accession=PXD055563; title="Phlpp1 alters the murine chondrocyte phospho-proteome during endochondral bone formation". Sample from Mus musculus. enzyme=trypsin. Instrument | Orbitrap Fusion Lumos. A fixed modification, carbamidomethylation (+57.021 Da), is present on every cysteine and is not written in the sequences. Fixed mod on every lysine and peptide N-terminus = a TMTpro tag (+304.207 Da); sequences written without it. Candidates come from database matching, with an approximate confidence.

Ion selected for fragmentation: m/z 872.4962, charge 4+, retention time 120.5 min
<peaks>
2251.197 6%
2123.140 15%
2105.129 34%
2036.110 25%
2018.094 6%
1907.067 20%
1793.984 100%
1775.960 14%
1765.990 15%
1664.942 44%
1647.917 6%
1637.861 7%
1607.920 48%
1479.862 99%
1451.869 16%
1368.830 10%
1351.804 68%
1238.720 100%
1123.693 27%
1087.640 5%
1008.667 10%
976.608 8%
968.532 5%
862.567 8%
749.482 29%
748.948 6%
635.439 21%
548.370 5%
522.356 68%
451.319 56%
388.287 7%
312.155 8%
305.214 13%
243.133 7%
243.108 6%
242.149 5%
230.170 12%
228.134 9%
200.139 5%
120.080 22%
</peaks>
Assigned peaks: 451.319 -> y1, 522.356 -> y2, 635.439 -> y3, 749.482 -> y4, 862.567 -> y5, 976.608 -> y6, 1008.667 -> b4, 1123.693 -> b5, 1238.720 -> b6, 1351.804 -> b7, 1479.862 -> b8, 1607.920 -> b9, 1664.942 -> b10, 1793.984 -> b11, 1907.067 -> b12, 2036.110 -> b13, 2123.140 -> b14, 1087.640 -> y7-NH3, 1647.917 -> b10-NH3, 1775.960 -> b11-H2O, 2018.094 -> b13-H2O, 2105.129 -> b14-H2O, 1451.869 -> a8, 1765.990 -> a11, 200.139 -> int NL-CO, 228.134 -> int NL, 242.149 -> int LQ, 243.108 -> int QN, 243.133 -> int EL, 120.080 -> imm. F, 305.214 -> cleaved tag
Leading candidate: KGTIDDLQQGELESFIQNLNLAK, 99%
Mods: only the fixed ones; Precursor error: +0.2 ppm; Intensity explained: 93%; Bonds covered: 17 of 22; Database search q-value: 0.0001; Protein: CCAAT/enhancer-binding protein zeta (Cebpz, P53569); Location: 73-95; Protein's organism: Mus musculus; Residues the ladder does not order: K1-I4, F15-Q17